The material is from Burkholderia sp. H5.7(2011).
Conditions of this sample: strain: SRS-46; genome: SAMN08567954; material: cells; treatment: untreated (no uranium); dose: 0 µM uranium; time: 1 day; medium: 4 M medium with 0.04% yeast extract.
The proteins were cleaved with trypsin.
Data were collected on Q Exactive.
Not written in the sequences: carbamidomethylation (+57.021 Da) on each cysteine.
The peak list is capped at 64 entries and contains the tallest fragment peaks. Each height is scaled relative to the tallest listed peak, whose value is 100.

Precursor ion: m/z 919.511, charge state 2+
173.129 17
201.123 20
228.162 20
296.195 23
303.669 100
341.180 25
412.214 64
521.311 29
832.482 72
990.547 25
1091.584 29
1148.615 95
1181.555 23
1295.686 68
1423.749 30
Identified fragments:
521.311  y5
832.482  y8 +PTL
990.547  y10 +AS
1091.584  y11 +T
1148.615  y12 +G
1295.686  y13 +F
1423.749  y15 +GA
201.123  b2 +IS
296.195  b3-H2O
173.129  a2
Best match: ISLTGAFGTASPTLGGLFK
Certainty: 90%
Modifications: none | Calculated mass: 1836.9985 Da | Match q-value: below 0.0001